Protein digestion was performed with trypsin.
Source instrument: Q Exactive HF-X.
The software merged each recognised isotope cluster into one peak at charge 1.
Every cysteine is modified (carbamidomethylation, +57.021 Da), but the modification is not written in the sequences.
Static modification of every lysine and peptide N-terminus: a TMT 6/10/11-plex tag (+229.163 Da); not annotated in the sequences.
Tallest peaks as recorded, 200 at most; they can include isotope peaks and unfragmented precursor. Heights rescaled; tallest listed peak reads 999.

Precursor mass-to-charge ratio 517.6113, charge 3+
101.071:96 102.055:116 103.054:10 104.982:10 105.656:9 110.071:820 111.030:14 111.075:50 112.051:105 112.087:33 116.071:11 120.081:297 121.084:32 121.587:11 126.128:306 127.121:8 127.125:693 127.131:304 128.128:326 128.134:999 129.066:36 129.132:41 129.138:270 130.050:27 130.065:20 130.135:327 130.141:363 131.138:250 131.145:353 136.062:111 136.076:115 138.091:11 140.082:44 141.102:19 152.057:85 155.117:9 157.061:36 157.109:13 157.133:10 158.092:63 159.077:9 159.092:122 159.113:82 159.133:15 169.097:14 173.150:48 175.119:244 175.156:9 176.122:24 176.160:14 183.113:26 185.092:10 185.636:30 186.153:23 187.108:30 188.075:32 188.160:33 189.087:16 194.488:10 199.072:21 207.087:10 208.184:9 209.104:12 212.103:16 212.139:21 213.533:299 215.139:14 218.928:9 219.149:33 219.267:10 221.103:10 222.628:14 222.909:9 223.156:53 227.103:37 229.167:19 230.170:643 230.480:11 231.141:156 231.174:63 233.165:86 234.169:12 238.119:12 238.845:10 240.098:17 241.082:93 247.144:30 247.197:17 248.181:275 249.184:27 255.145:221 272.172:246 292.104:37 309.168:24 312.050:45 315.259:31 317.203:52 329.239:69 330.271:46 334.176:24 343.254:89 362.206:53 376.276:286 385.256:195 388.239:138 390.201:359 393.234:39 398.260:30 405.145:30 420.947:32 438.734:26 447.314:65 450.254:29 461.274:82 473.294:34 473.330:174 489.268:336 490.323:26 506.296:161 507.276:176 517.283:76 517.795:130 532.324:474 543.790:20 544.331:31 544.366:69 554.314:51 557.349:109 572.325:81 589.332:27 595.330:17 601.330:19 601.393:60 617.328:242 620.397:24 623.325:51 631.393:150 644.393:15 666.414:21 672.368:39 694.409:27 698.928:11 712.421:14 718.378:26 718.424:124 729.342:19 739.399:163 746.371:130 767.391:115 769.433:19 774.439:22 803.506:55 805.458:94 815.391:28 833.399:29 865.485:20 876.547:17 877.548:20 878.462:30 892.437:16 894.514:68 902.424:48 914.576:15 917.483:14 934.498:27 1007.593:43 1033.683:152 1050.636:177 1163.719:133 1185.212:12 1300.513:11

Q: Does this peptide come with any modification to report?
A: No modification to report.

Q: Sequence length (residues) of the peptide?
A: 11 residues in total.

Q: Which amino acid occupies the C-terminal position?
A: Arginine (R).

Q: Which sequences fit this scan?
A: {"CVQESSVFIPR": "99%"}

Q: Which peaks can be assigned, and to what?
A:
immonium Q 101.07
immonium E 102.06
immonium R-NH3 112.09
immonium F 120.08
immonium F iso1 121.08
reporter ion 126.13
reporter ion 127.12
reporter ion 127.13
reporter ion 127.13
reporter ion 128.13
reporter ion 128.13
reporter ion 129.13
reporter ion 129.14
reporter ion 130.14
reporter ion 130.14
reporter ion 131.14
reporter ion 131.15
y(1)-H2O 157.11
y(1)-NH3 158.09
y(1) 175.12
y(1) iso1 176.12
cleaved tag 230.17
cleaved tag iso1 231.17
y(2)-NH3 255.15
y(2) 272.17
SVF internal 334.18
a(1) 362.21
y(3) 385.26
b(1) 390.20
a(2) 461.27
b(2) 489.27
y(4) 532.32
a(3) 589.33
b(3) 617.33
y(5) 631.39
a(4) 718.38
y(6) 718.42
b(4)-NH3 729.34
b(4) 746.37
y(7) 805.46
b(5)-H2O 815.39
b(5) 833.40
b(6)-H2O 902.42
y(8) 934.50

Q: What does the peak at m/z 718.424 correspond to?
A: Ion: y(6). m/z: 718.424. Corresponds to the last 6 residues (SVFIPR), charge 1+.

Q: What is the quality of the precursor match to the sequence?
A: Calc. m/z 517.6115, error -0.3 ppm.